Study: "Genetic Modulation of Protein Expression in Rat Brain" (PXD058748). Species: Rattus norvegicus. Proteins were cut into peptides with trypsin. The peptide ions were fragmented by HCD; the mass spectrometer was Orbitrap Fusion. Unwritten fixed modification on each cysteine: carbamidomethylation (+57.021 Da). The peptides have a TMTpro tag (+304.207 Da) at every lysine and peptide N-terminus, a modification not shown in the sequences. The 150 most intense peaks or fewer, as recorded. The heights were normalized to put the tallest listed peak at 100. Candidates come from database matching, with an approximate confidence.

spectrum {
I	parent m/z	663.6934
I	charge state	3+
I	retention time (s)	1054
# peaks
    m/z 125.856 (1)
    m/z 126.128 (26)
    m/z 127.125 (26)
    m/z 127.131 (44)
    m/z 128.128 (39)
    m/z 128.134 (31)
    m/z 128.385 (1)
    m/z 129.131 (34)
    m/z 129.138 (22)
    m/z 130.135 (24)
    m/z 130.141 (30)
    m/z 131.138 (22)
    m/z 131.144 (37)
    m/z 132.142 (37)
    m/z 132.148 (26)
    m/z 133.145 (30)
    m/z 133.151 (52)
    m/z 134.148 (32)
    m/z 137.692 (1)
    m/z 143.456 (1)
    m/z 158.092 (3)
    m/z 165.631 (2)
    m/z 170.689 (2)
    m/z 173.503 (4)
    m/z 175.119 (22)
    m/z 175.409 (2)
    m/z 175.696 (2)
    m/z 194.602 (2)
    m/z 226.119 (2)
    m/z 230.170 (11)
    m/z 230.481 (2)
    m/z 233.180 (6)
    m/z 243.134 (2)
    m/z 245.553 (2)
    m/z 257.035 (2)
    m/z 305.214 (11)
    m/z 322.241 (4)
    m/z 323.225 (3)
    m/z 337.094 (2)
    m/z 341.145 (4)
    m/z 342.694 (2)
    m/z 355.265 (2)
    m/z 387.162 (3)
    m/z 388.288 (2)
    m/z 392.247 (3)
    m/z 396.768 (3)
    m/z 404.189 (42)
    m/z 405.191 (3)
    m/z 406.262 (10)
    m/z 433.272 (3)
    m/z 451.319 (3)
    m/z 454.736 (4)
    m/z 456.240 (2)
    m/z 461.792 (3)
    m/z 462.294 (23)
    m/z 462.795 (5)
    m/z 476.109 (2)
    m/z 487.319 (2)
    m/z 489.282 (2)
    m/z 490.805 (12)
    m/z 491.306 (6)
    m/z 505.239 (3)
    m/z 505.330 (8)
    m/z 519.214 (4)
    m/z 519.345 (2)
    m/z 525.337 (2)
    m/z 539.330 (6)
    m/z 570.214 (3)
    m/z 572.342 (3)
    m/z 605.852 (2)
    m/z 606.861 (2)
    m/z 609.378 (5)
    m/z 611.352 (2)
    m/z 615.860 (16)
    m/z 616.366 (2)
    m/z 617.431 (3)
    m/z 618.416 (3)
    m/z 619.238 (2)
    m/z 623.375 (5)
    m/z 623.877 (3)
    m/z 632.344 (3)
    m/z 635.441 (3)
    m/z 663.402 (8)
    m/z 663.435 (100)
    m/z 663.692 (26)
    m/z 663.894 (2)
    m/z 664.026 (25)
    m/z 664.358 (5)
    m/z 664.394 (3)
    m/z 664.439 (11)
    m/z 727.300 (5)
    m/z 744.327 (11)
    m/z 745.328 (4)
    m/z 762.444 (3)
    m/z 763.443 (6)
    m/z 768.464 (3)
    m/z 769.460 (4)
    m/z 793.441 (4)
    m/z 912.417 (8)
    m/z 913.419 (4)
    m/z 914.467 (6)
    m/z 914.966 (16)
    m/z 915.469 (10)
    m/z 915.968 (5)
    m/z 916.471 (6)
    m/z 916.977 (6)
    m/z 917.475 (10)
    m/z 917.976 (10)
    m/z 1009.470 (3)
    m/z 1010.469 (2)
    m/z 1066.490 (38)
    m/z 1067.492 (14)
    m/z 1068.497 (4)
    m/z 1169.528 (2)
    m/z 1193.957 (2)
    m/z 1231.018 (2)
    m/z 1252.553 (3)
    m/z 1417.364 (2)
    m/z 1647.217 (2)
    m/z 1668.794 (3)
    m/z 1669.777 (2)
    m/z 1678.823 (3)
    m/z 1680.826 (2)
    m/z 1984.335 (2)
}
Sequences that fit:
  KADGPPAPQDGGDR	0.99
Molecular formula: C72[13C]14H139N21[15N]4O28; Theoretical neutral mass: 1988.0572 Da; Matched intensity: 68%; Protein's organism: Rattus norvegicus
Explained peaks: 133.151 (tag reporter) | 127.131 (tag reporter) | 404.189 (y_4) | 128.128 (tag reporter) | 1066.490 (y_11) | 131.144 (tag reporter) | 132.142 (tag reporter) | 129.131 (tag reporter) | 134.148 (tag reporter) | 128.134 (tag reporter) | 130.141 (tag reporter) | 133.145 (tag reporter) | 127.125 (tag reporter) | 663.692 (precursor(3+)) | 126.128 (tag reporter) | 132.148 (tag reporter) | 664.026 (precursor(3+) M+1) | 130.135 (tag reporter) | 462.294 (b_3(2+)) | 131.138 (tag reporter) | 129.138 (tag reporter) | 175.119 (y_1) | 1067.492 (y_11 M+1) | 490.805 (b_4(2+)) | 305.214 (tag ion) | 744.327 (y_7) | 912.417 (y_9) | 539.330 (b_5(2+)) | 491.306 (b_4(2+) M+1) | 664.358 (precursor(3+) M+2) | 623.375 (b_7(2+)) | 462.795 (b_3(2+) M+1) | 727.300 (y_7-17) | 341.145 (internal-PQD) | 745.328 (y_7 M+1) | 913.419 (y_9 M+1) | 519.214 (y_5) | 1068.497 (y_11 M+2) | 793.441 (b_10(2+)) | 158.092 (y_1-17) | 1252.553 (y_13) | 1009.470 (y_10) | 570.214 (internal-PQDGGD) | 505.239 (y_10(2+)) | 405.191 (y_4 M+1) | 623.877 (b_7(2+) M+1) | 387.162 (y_4-17) | 1010.469 (y_10 M+1) | 226.119 (internal-PQ)